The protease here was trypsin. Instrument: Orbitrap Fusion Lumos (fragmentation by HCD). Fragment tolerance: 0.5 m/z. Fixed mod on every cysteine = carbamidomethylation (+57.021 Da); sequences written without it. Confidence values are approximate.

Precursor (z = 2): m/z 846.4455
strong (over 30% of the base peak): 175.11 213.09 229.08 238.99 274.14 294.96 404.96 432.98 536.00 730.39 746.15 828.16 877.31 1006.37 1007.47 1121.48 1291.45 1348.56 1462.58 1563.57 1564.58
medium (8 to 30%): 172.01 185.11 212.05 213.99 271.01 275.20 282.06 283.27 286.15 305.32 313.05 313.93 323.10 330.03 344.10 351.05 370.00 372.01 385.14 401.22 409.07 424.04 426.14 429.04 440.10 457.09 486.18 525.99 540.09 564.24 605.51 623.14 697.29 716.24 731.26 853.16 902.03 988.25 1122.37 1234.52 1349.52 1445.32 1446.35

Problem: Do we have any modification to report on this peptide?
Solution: No reportable modification.

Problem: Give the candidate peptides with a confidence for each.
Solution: KTNGGIDEFGSAQLVR
Assignment confidence: 99%

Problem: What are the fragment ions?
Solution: y1 175.11, b2-H2O 212.05, b2-NH3 213.09, y2 274.14, b3 344.10, b4 401.22, b5-H2O 440.10, y7 730.39, y7 isotope 731.26, y8 877.31, y9 1006.37, y9 isotope 1007.47, y10 1121.48, y10 isotope 1122.37, y11 1234.52, y12 1291.45, y13 1348.56, y13 isotope 1349.52, y14 1462.58, y15 1563.57, y15 isotope 1564.58

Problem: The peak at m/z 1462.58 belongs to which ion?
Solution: m/z 1462.58 = y14; the last 14 residues (NGGIDEFGSAQLVR), charge 1+.